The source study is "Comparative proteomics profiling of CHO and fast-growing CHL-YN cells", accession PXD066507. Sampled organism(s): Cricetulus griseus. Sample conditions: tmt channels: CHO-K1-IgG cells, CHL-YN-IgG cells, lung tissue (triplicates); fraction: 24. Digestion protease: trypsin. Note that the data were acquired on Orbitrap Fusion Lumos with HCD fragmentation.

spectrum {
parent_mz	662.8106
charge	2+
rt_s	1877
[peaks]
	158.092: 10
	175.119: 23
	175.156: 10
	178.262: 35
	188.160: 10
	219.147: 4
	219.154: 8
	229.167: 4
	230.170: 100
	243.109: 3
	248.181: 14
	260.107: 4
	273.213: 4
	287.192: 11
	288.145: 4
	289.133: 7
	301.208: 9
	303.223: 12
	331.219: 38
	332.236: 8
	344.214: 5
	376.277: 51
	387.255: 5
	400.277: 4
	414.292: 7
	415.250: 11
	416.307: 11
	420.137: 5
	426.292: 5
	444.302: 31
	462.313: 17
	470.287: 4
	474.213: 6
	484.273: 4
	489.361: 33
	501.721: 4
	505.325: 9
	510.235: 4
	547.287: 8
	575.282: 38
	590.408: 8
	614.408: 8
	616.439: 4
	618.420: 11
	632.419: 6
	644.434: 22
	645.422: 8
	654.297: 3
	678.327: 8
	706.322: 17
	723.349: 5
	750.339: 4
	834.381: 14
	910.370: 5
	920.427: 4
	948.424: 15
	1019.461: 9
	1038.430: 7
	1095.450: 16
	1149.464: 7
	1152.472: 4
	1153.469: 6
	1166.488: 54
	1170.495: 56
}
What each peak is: 158.092: y_1-NH3; 175.119: y_1; 230.170: whole tag; 287.192: b_1; 289.133: y_2-NH3; 344.214: b_2; 387.255: a_3; 415.250: b_3; 420.137: int. C(cam)MQ; 474.213: y_4-NH3; 547.287: a_4; 575.282: b_4; 654.297: p-NH3^2; 678.327: a_5; 706.322: b_5; 750.339: y_6; 834.381: b_6; 910.370: y_7; 920.427: a_7; 948.424: b_7; 1019.461: b_8; 1038.430: y_9
Likeliest peptide: (tmt)-GGAC(cam)MQNAMR
Confidence: 99%
Modifications: a TMT 6/10/11-plex tag on the N-terminus and carbamidomethylation on C4
Formula: C48[13C]4H90N17[15N]O16S3
Calculated monoisotopic mass: 1323.6049 Da
Bond coverage: 9 of 9
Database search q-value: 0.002
Precursor neutral mass: 1323.607 Da
Peptide ends: one end was not made by the enzyme
Residues whose order the peaks leave open: none